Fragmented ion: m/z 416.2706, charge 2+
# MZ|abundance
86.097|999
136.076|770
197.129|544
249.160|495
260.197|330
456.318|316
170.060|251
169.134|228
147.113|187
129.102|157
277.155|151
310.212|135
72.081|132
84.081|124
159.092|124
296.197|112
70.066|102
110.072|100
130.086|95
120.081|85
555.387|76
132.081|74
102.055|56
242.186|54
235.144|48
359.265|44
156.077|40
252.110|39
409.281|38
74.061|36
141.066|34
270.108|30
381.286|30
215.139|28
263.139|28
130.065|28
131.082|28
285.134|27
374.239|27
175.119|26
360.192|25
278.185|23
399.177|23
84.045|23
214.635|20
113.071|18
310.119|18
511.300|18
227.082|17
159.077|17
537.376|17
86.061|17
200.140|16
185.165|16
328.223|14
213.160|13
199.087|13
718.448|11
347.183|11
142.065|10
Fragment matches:
y1+	147.113
y2+	260.197
y3+	359.265
y4+	456.318
y5+	555.387
y6+	718.448
b2+	277.155
y1-H2O+	129.102
y1-NH3+	130.086
y2-H2O+	242.186
a2+	249.160
int. VP-CO	169.134
int. VI-CO	185.165
int. VP	197.129
int. VI	213.160
int. YV-CO	235.144
int. YV	263.139
int. VPV	296.197
int. PVI	310.212
int. YVP	360.192
int. VPVI	409.281
imm(P)	70.066
imm(V)	72.081
imm(K-NH3)	84.081
imm(L/I)	86.097
imm(Y)	136.076
Putative peptide: LYVPVIK
Estimated confidence: very strong, 99%
Molecular formula: C42H70N8O9 | Theoretical neutral mass: 830.5266 Da | Precursor mass error: +0.1 ppm | Bonds covered: 6 of 6 | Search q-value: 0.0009 | Residues whose order the peaks leave open: none

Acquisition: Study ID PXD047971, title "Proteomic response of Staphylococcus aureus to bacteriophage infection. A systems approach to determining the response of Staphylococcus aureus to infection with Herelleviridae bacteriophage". organism=Staphylococcus aureus. Sample details: strain: SA191REV (sequence type 239); material: cells; medium: LB. The proteins were cleaved with trypsin. Acquisition instrument: Q Exactive HF.